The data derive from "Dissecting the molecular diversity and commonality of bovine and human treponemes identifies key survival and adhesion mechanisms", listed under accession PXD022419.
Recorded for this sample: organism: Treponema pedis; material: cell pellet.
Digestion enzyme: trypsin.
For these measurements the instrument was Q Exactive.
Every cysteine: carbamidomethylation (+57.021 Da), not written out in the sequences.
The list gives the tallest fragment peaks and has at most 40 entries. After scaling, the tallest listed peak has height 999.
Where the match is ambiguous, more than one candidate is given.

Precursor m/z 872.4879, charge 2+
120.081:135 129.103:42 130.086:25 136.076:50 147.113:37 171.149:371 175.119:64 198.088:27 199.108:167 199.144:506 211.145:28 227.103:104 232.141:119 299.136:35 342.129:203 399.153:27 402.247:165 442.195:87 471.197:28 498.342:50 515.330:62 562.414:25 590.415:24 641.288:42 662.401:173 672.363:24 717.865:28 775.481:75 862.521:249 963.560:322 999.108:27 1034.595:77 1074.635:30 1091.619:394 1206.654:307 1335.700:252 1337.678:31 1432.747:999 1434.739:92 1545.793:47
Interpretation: VVLPEDGATSIFIGIGR
P(correct): 99%
Modified residues: none
Precursor error: +2.6 ppm
Cleavages seen: 14 of 16
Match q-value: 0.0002
Precursor neutral mass: 1742.961 Da
Ions assigned: 120.081 (imm. F) | 171.149 (a(2)) | 175.119 (y(1)) | 199.108 (internal PE-CO) | 199.144 (b(2)) | 211.145 (internal LP) | 227.103 (internal PE) | 232.141 (y(2)) | 342.129 (internal PED) | 399.153 (internal PEDG) | 402.247 (y(4)) | 515.330 (y(5)) | 662.401 (y(6)) | 775.481 (y(7)) | 862.521 (y(8)) | 963.560 (y(9)) | 1034.595 (y(10)) | 1091.619 (y(11)) | 1206.654 (y(12)) | 1335.700 (y(13)) | 1432.747 (y(14))